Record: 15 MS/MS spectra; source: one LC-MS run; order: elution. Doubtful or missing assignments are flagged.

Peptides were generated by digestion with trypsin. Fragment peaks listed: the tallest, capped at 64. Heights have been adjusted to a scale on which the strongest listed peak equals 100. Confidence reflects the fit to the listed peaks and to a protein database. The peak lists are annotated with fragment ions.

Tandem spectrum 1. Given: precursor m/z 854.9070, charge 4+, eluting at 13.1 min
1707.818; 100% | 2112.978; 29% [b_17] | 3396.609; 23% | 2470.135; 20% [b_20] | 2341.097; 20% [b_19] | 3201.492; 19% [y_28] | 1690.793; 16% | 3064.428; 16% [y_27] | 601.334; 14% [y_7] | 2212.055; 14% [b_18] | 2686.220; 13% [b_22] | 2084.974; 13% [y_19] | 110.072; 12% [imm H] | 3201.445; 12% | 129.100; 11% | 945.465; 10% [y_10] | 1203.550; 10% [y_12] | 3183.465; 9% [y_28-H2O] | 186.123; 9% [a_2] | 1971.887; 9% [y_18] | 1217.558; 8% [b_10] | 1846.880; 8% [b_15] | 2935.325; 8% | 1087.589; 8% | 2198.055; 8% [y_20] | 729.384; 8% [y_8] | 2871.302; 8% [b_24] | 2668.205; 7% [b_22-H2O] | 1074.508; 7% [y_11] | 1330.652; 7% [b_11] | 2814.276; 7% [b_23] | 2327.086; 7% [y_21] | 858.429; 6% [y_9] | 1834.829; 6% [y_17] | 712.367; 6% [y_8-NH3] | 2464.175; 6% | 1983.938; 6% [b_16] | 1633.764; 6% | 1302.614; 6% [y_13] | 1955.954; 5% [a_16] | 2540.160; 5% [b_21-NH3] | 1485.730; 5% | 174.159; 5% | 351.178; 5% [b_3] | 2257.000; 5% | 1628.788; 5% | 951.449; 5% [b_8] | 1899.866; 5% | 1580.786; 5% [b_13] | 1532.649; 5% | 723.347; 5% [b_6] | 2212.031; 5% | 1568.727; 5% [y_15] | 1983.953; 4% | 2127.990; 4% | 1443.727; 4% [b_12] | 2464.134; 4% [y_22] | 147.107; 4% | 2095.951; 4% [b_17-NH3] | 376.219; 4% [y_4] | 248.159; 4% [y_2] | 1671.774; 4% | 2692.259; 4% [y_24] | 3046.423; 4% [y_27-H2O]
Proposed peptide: NVHKEDVEHELLHHEHEVEESEQGPAGATK with an M+2 precursor
Match probability: 99%
Formula: C144H220N44O53 | Monoisotopic mass: 3413.5872 Da | Matched intensity: 61% | Bonds covered: 21 of 29

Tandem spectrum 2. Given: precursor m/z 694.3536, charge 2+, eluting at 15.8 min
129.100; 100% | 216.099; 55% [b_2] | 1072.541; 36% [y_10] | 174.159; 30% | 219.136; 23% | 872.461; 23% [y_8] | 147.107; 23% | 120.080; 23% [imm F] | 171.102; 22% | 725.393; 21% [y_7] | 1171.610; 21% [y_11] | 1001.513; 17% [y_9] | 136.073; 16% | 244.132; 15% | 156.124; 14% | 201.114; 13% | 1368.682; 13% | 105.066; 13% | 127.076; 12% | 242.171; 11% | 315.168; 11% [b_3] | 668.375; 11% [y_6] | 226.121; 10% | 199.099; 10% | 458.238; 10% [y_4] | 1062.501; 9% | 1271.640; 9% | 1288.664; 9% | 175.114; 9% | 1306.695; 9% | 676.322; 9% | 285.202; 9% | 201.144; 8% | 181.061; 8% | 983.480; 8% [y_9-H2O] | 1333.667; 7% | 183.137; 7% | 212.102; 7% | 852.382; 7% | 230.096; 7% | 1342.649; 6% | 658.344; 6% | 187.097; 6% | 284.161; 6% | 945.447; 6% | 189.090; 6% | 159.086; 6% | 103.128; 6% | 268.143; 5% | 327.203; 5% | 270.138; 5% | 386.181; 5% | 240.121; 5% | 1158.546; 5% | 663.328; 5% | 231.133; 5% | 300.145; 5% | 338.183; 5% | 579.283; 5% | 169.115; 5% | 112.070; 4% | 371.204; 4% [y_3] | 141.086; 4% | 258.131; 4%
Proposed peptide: SQVAEFGPLSSHK with an M+1 precursor
Match probability: 99%
Formula: C61H95N17O20 | Monoisotopic mass: 1385.6939 Da | Matched intensity: 30% | Bonds covered: 8 of 12

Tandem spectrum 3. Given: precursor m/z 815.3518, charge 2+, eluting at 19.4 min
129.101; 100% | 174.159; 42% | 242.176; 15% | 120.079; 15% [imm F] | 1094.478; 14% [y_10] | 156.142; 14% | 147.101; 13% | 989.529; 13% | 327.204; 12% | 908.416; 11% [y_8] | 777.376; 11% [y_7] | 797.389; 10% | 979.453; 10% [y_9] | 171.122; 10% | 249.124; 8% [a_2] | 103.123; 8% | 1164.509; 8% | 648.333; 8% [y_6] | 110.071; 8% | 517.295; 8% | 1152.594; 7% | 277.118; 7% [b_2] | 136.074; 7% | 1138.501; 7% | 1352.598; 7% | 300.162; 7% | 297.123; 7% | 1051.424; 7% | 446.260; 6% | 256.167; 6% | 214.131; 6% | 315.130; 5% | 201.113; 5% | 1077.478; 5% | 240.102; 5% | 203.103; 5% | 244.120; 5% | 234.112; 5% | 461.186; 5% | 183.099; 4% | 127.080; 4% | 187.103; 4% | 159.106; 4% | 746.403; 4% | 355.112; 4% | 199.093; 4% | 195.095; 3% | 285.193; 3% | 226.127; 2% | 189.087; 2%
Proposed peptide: FEEQDAMESDSALR with an M+2 precursor
Match probability: 90%
Formula: C66H102N18O28S | Monoisotopic mass: 1626.6832 Da | Matched intensity: 17% | Bonds covered: 6 of 13

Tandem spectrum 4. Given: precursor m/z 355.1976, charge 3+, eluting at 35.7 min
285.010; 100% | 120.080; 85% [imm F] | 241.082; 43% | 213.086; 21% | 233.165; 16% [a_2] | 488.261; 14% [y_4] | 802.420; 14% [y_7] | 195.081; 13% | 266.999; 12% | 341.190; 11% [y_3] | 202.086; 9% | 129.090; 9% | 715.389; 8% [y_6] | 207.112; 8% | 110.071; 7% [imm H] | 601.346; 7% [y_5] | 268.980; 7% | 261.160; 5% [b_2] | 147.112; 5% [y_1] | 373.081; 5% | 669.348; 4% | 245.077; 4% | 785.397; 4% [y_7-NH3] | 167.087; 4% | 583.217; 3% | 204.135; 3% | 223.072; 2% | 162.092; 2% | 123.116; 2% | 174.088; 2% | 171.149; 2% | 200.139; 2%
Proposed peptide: LFSNLFGHK with an M+1 precursor
Match probability: 99%
Formula: C51H75N13O12 | Monoisotopic mass: 1061.5658 Da | Matched intensity: 41% | Bonds covered: 6 of 8

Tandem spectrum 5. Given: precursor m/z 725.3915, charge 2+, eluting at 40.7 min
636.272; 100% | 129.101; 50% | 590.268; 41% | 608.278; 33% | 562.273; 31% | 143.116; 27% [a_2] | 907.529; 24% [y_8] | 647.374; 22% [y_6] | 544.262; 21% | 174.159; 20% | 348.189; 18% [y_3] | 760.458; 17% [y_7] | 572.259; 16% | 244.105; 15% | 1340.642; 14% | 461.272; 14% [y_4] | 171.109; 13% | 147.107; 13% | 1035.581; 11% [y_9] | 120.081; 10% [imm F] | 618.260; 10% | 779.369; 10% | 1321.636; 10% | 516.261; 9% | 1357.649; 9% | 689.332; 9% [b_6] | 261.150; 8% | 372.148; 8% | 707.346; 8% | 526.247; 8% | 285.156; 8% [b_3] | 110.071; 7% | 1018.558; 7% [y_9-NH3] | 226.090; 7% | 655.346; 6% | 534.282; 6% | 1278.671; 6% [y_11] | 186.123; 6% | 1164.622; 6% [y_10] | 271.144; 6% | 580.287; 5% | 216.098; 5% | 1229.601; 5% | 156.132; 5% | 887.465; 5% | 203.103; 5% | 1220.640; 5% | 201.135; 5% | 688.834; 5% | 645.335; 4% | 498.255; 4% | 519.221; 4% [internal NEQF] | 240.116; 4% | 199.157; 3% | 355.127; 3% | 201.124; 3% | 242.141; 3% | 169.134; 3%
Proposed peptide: AVNEQFISVISNK with an M+1 precursor
Match probability: 99%
Formula: C64H105N17O21 | Monoisotopic mass: 1447.7671 Da | Matched intensity: 25% | Bonds covered: 8 of 12

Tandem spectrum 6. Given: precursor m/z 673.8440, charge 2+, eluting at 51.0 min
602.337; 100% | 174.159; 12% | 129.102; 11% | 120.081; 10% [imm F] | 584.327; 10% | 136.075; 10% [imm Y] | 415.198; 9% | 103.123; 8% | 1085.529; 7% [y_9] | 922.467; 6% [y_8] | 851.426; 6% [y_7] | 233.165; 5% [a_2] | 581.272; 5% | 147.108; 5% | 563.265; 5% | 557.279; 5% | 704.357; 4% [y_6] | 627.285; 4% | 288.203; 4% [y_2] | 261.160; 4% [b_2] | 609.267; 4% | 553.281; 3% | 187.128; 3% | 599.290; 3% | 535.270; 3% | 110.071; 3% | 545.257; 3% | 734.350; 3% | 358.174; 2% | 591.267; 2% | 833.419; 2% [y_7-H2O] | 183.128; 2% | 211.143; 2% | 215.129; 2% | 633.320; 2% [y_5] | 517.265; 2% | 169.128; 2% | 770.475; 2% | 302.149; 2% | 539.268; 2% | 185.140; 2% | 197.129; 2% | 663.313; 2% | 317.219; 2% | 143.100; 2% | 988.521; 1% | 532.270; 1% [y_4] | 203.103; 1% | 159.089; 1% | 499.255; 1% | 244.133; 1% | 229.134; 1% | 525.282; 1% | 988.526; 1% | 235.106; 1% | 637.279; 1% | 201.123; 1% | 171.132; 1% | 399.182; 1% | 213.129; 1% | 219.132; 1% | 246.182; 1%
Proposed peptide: LFYAFATEDLR with an M+1 precursor
Match probability: 98%
Formula: C64H92N14O18 | Monoisotopic mass: 1344.6714 Da | Matched intensity: 20% | Bonds covered: 7 of 10

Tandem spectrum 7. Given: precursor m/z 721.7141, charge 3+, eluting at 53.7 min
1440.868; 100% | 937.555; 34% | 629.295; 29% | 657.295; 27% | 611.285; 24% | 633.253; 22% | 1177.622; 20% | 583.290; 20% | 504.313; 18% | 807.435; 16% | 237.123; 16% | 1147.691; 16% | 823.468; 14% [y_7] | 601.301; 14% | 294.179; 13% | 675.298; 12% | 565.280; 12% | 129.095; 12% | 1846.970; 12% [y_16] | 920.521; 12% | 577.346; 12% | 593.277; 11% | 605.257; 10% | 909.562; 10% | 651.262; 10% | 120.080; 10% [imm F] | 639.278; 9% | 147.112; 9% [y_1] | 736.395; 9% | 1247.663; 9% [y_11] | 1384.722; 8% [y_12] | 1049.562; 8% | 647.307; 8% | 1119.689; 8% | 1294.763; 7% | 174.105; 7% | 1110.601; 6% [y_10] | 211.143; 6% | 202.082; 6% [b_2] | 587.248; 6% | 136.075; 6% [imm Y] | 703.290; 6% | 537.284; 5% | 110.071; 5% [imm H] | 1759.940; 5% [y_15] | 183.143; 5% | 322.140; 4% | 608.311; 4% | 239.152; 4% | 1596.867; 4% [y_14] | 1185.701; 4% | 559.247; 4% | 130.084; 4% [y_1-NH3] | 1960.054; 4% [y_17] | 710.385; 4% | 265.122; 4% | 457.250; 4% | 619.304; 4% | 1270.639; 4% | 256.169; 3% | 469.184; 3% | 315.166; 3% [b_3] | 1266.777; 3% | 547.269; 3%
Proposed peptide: NSLSYLVHHGMVFVPLGYK with an M+2 precursor
Match probability: 98%
Formula: C102H153N25O25S | Monoisotopic mass: 2160.1190 Da | Matched intensity: 15% | Bonds covered: 9 of 18

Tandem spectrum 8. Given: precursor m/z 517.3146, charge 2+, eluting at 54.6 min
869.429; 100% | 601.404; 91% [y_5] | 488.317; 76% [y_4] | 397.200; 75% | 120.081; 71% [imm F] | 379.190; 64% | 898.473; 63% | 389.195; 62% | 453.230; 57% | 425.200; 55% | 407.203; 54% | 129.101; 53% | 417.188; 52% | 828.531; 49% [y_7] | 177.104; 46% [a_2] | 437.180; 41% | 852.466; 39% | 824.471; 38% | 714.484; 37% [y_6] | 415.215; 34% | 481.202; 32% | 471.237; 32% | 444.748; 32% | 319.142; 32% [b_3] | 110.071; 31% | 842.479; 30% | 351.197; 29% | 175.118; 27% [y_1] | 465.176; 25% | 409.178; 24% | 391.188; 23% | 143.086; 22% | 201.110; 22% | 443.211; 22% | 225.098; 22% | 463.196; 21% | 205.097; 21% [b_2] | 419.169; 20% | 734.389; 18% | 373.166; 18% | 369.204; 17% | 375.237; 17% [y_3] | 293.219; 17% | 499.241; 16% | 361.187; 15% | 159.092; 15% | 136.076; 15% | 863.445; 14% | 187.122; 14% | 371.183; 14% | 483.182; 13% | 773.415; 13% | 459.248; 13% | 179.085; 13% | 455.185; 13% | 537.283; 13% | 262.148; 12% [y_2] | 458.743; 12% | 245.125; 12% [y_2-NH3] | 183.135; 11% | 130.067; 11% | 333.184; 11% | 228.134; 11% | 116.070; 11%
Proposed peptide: GFNLILISR with an M+1 precursor
Match probability: 99%
Formula: C48H81N13O12 | Monoisotopic mass: 1031.6128 Da | Matched intensity: 25% | Bonds covered: 7 of 8

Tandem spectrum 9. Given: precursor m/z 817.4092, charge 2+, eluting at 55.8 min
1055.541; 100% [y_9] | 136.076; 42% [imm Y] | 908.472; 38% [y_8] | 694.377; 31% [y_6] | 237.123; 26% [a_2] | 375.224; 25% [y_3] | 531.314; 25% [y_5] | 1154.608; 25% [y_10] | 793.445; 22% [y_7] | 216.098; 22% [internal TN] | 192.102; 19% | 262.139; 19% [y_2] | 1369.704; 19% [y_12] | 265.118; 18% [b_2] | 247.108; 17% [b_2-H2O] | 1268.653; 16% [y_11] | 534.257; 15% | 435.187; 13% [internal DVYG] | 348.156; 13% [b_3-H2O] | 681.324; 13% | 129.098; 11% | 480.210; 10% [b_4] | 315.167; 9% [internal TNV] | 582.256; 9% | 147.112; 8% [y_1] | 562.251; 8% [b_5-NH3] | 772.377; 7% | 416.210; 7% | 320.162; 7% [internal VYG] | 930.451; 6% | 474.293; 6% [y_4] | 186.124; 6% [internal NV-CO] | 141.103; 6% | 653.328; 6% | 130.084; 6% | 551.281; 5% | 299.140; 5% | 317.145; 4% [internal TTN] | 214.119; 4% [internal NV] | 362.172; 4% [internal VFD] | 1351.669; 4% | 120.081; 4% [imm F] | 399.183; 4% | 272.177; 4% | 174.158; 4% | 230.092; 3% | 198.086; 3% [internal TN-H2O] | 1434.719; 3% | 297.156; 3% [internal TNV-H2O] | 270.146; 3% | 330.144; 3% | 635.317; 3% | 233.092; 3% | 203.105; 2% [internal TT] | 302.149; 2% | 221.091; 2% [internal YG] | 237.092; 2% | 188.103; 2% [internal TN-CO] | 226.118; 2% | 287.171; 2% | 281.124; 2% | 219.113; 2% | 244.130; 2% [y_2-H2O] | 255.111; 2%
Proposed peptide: YTTNVFDVYGVIDK
Match probability: 99%
Formula: C76H112N16O24 | Monoisotopic mass: 1632.8035 Da | Matched intensity: 78% | Bonds covered: 12 of 13 | Termini: one end was not made by the enzyme

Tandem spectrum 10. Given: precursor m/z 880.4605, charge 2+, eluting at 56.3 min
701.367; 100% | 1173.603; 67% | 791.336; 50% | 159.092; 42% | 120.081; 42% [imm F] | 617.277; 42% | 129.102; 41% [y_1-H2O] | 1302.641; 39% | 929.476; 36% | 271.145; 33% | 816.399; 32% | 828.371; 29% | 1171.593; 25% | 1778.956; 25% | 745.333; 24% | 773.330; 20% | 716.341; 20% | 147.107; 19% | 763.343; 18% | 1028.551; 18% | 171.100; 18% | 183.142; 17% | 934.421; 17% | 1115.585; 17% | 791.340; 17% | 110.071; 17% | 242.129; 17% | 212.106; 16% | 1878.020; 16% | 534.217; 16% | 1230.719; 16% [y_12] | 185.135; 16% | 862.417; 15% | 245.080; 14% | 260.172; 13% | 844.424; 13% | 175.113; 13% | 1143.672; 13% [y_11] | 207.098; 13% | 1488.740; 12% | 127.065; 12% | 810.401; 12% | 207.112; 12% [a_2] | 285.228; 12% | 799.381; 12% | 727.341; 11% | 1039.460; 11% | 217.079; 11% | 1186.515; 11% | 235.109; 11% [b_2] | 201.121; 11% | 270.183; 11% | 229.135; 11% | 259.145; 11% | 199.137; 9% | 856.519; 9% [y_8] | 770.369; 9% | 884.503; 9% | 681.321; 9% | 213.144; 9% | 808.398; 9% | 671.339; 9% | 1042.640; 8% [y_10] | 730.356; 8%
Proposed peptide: FSMYSTSVNNAILALK with an M+1 precursor
Match probability: 70%
Other contenders: another sequence or form (prob. 30%)

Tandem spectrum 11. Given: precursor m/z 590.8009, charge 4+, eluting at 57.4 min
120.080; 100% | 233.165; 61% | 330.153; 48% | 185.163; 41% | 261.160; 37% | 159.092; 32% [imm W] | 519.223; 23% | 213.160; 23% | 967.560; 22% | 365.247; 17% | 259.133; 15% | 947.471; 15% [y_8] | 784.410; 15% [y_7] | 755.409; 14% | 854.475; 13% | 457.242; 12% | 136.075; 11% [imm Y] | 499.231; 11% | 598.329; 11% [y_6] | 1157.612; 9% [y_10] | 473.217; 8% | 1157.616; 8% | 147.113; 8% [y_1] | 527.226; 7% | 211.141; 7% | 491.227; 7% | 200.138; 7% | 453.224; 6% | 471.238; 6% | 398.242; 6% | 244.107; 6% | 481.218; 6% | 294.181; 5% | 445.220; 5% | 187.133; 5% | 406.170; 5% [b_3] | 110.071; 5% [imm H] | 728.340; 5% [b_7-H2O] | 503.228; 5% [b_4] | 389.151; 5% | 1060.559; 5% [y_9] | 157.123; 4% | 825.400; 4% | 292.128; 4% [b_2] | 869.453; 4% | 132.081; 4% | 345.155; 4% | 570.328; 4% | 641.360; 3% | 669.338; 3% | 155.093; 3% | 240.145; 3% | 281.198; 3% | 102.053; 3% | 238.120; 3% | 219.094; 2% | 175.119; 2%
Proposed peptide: QYNPAATIWGTPLYWGHAVSK
Match probability: 90%
Formula: C112H158N28O29 | Monoisotopic mass: 2359.1750 Da | Matched intensity: 18% | Bonds covered: 9 of 20 | Termini: one end was not made by the enzyme

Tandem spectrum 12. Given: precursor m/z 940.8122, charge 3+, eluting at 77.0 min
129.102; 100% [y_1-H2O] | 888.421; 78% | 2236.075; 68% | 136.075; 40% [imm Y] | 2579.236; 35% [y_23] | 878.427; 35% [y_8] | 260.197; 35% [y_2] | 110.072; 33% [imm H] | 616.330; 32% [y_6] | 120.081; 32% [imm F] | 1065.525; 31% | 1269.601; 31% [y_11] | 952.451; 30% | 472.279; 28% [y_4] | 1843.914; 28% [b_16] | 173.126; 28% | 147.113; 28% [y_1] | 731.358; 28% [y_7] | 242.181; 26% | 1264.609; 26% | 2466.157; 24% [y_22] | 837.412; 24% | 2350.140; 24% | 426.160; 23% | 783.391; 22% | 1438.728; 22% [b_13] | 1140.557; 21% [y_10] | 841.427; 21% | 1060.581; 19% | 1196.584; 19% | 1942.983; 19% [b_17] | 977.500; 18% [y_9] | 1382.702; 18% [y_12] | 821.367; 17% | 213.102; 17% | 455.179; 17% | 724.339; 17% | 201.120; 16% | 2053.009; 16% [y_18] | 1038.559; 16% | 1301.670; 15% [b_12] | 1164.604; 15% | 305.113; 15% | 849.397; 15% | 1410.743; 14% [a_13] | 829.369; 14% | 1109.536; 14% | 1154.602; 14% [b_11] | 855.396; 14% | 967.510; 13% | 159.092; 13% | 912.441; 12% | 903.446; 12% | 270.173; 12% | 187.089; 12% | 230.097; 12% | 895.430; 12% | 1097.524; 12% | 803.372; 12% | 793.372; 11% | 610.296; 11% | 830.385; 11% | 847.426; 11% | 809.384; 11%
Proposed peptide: IKLDNPSGSLEFHLEYVFN[+0.9840]GSPDIK
Match probability: 99%
Formula: C129H194N30O41 | Monoisotopic mass: 2819.4018 Da | Matched intensity: 45% | Bonds covered: 15 of 24

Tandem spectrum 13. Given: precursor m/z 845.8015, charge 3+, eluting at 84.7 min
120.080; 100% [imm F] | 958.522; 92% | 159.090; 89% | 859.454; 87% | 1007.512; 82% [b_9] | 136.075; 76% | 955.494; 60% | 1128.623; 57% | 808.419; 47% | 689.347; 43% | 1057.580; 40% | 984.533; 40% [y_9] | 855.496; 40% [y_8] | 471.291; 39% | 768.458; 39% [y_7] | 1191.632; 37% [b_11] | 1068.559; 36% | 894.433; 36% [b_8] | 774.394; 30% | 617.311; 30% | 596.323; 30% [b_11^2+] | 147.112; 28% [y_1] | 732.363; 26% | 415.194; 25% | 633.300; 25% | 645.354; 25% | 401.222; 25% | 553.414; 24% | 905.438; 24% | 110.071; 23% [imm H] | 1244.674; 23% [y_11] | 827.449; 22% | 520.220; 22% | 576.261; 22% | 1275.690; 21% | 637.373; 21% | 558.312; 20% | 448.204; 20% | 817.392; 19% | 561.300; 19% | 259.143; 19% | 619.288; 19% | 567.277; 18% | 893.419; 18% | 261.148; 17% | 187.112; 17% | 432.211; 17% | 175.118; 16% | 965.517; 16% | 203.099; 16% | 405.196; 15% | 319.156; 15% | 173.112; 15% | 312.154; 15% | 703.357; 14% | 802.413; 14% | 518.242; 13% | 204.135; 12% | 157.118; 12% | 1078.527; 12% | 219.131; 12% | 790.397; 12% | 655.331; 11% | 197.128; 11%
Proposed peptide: EILHSGEQILAVFLESPSNPLLK with an M+1 precursor
Match probability: 90%
Formula: C116H188N28O35 | Monoisotopic mass: 2533.3792 Da | Matched intensity: 25% | Bonds covered: 8 of 22

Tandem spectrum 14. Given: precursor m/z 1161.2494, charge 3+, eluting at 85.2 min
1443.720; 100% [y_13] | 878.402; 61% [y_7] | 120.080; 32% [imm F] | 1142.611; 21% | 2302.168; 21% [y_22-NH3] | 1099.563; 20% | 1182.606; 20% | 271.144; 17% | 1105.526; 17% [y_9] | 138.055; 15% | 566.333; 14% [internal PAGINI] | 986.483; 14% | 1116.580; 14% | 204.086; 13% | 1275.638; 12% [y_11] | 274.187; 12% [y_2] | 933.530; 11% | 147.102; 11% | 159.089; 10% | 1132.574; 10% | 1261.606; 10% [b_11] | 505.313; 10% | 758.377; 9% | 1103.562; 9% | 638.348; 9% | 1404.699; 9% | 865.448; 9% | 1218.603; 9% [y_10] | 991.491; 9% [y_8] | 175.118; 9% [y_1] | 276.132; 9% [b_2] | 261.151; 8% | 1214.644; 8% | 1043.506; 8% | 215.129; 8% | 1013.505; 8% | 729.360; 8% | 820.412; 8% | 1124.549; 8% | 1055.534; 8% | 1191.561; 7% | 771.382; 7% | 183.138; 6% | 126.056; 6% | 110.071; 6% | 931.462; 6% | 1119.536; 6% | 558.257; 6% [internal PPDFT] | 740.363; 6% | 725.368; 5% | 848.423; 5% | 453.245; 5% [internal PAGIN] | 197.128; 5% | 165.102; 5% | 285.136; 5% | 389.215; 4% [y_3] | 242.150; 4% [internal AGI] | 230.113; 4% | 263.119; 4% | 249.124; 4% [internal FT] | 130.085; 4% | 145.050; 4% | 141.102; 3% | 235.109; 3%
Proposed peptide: FQPPDFTSIEVLTFTGSGIPAGINIPNYDDVR with an M+1 precursor
Match probability: 90%
Formula: C159H238N38O50 | Monoisotopic mass: 3479.7249 Da | Matched intensity: 46% | Bonds covered: 11 of 31

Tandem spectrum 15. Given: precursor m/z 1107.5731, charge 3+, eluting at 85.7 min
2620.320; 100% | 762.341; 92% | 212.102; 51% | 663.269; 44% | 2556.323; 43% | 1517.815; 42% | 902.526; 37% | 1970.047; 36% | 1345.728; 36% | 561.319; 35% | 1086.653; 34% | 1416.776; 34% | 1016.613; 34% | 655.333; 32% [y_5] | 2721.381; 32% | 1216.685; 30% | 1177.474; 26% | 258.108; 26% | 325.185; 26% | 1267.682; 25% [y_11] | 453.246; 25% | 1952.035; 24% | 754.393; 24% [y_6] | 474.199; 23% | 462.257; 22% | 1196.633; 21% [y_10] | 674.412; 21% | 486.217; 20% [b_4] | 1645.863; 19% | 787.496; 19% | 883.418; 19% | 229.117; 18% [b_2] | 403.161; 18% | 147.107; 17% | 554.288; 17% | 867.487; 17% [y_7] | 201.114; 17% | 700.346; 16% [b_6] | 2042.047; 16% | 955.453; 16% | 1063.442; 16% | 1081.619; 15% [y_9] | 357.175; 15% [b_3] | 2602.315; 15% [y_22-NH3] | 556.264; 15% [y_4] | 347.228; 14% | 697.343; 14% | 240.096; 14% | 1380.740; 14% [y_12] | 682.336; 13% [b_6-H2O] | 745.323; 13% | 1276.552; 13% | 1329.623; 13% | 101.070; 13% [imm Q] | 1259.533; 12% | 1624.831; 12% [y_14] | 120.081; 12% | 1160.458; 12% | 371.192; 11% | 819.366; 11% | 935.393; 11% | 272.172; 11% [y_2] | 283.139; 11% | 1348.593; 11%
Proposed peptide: VEQELTPEVLQEWLDELADTLLVVHM[+15.9949]PR with an M+2 precursor
Match probability: 90%
Other contenders: VEQELTPEVLQ[+0.9840]EWLDELADTLLVVHM[+15.9949]PR with an M+1 precursor (prob. 10%)
Formula: C148H236N36O48S | Monoisotopic mass: 3317.6853 Da | Matched intensity: 20% | Bonds covered: 14 of 27